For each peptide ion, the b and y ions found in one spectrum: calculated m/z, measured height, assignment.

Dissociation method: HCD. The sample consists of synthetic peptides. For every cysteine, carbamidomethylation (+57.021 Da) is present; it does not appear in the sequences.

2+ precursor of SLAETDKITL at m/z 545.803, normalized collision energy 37
132.102 ... 23 "y1"
201.123 ... 100 "b2"
233.150 ... 27 "y2"
272.160 ... 22 "b3"
401.203 ... 6 "b4"
474.329 ... 8 "y4"
502.251 ... 2 "b5"
589.356 ... 6 "y5"
617.278 ... 4 "b6"
690.403 ... 14 "y6"
745.373 ... 4 "b7"
819.446 ... 7 "y7"
858.457 ... 12 "b8"
890.483 ... 13 "y8"
959.504 ... 3 "b9"

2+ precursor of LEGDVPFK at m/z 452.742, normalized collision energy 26
147.113 ... 4 "y1"
243.134 ... 38 "b2"
294.181 ... 2 "y2"
300.155 ... 1 "b3"
391.234 ... 47 "y3"
415.182 ... 2 "b4"
490.302 ... 24 "y4"
605.329 ... 2 "y5"
662.351 ... 100 "y6"
791.393 ... 48 "y7"

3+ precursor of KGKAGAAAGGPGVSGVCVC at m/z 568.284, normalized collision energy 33
179.048 ... 100 "y1"
278.117 ... 25 "y2"
385.219 ... 1 "b10²⁺"
433.746 ... 1 "b11²⁺"
438.148 ... 5 "y3"
462.257 ... 10 "b12²⁺"
511.791 ... 15 "b13²⁺"
513.314 ... 3 "b6"
555.307 ... 9 "b14²⁺"
583.817 ... 24 "b15²⁺"
633.352 ... 17 "b16²⁺"
655.389 ... 4 "b8"
712.410 ... 3 "b9"
713.367 ... 11 "b17²⁺"
762.901 ... 2 "b18²⁺"
769.432 ... 8 "b10"
923.506 ... 5 "b12"
1022.574 ... 7 "b13"
1109.606 ... 1 "b14"
1166.628 ... 3 "b15"
1265.696 ... 3 "b16"

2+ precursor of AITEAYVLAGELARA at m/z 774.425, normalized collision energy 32
185.128 ... 28 "b2"
286.176 ... 13 "b3"
317.193 ... 13 "y3"
415.219 ... 11 "b4"
616.341 ... 13 "y6"
687.378 ... 100 "y7"
800.462 ... 19 "y8"
899.531 ... 9 "y9"
1062.594 ... 13 "y10"
1133.631 ... 34 "y11"
1262.674 ... 12 "y12"
1363.722 ... 15 "y13"

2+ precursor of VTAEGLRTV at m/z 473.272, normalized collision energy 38
118.086 ... 3 "y1"
201.123 ... 19 "b2"
219.134 ... 5 "y2"
375.235 ... 7 "y3"
488.319 ... 5 "y4"
545.341 ... 72 "y5"
674.383 ... 55 "y6"
727.410 ... 4 "b7"
745.420 ... 100 "y7"
828.457 ... 6 "b8"
846.468 ... 51 "y8"

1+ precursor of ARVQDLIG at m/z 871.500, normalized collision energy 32
228.146 ... 5 "b2"
327.214 ... 7 "b3"
570.299 ... 100 "b5"
683.383 ... 17 "b6"
796.468 ... 18 "b7"

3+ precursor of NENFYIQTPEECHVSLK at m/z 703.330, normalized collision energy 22
147.113 ... 5 "y1"
244.093 ... 89 "b2"
260.197 ... 2 "y2"
347.229 ... 10 "y3"
358.136 ... 24 "b3"
446.297 ... 3 "y4"
505.204 ... 27 "b4"
549.766 ... 43 "y9²⁺"
583.356 ... 2 "y5"
600.290 ... 32 "y10²⁺"
664.319 ... 35 "y11²⁺"
668.267 ... 13 "b5"
720.861 ... 60 "y12²⁺"
743.387 ... 3 "y6"
781.352 ... 6 "b6"
802.393 ... 89 "y13²⁺"
872.429 ... 3 "y7"
875.927 ... 49 "y14²⁺"
909.410 ... 3 "b7"
932.949 ... 100 "y15²⁺"
997.470 ... 3 "y16²⁺"
1001.472 ... 2 "y8"
1010.458 ... 3 "b8"
1098.525 ... 44 "y9"
1199.573 ... 17 "y10"
1327.631 ... 6 "y11"
1440.715 ... 3 "y12"